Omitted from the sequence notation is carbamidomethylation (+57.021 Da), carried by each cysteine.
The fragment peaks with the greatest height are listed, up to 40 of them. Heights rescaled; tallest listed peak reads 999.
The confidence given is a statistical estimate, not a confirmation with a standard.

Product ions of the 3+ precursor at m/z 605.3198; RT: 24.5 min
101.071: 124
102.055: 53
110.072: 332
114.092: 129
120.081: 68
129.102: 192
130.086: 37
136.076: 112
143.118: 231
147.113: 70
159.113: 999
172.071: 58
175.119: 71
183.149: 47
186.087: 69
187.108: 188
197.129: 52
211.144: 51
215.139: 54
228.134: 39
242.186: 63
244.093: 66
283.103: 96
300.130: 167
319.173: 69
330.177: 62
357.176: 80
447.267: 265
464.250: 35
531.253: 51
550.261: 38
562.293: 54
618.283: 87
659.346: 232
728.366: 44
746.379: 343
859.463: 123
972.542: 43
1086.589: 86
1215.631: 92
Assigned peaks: immonium Q (101.071) | immonium E (102.055) | y1-H2O (129.102) | y1-NH3 (130.086) | y1 (147.113) | a2 (159.113) | int. NG (172.071) | int. GQ (186.087) | b2 (187.108) | int. NL (228.134) | int. EN (244.093) | int. NGQ (300.130) | y6++ (330.177) | int. IEN (357.176) | y4 (447.267) | y5 (562.293) | y6 (659.346) | y7 (746.379) | y8 (859.463) | y9 (972.542) | y10 (1086.589) | y11 (1215.631)
Likeliest peptide: SVNGQIENLISPDGSRK, 0.99
Intensity explained: 68%; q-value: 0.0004; Species: Equus caballus; Measured neutral mass: 1812.938 Da; Order taken from the database: S1-V2, N3-I6, G14-R16

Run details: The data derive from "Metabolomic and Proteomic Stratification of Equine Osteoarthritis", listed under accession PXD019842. The sample analysed here came from Equus caballus. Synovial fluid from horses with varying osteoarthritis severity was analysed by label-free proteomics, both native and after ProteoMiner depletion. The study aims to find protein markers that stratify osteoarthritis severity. Sample details: material: synovial fluid; extract: ProteoMiner depleted. Digest: trypsin. Tandem mass spectra were obtained on Q Exactive.